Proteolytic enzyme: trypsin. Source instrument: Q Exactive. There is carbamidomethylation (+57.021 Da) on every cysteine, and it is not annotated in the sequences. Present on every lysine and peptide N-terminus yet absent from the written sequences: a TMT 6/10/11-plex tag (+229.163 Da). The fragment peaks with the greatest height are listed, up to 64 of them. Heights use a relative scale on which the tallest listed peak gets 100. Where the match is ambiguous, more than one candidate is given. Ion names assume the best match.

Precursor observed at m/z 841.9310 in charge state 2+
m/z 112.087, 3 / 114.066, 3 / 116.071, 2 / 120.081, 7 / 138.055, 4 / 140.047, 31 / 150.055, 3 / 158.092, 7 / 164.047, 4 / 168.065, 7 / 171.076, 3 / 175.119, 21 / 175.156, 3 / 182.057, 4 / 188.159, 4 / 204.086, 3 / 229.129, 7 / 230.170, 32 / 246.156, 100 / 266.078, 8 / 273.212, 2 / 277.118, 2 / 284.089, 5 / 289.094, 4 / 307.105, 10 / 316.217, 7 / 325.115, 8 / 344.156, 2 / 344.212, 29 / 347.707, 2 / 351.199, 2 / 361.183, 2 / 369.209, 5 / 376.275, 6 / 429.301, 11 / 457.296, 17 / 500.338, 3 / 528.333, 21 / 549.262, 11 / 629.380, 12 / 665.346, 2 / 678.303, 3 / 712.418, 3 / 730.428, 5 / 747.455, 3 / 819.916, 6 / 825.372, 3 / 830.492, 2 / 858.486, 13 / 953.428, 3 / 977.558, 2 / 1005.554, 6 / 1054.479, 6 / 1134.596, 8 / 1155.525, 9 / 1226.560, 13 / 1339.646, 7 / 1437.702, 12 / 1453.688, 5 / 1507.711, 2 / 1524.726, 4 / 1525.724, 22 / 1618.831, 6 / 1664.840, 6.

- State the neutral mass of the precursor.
  Take the m/z, subtract 1.00728, multiply what remains by 2, and you get 1681.847 Da.

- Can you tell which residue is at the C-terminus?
  R, arginine.

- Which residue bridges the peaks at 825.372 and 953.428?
  They sit 128.056 apart, and that matches glutamine (Q) (residue mass 128.059).

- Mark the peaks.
  175.119 y1, 246.156 y2, 361.183 y3, 549.262 y5, 678.303 y6, 825.372 y7, 953.428 y8, 1054.479 y9, 1155.525 y10, 1226.560 y11, 1339.646 y12, 344.212 b1, 457.296 b2, 528.333 b3, 629.380 b4, 730.428 b5, 858.486 b6, 1005.554 b7, 1134.596 b8, 1437.702 b11, 158.092 y1-NH3, 229.129 y2-NH3, 344.156 y3-NH3, 712.418 b5-H2O, 316.217 a1, 429.301 a2, 500.338 a3, 830.492 a6, 977.558 a7, 277.118 FE internal, 112.087 imm R-NH3, 120.081 imm F, 230.170 whole tag

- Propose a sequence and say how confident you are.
  NLATTQFESTDAR
Certainty: near certain, 99%
Alternative assignments: none in contention

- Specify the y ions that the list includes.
  y1, y2, y3, y5, y6, y7, y8, y9, y10, y11 and y12.

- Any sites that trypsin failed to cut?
  There are none.

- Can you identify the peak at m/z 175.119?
  That peak, m/z 175.119, is y1: the last residue (R), charge 1+.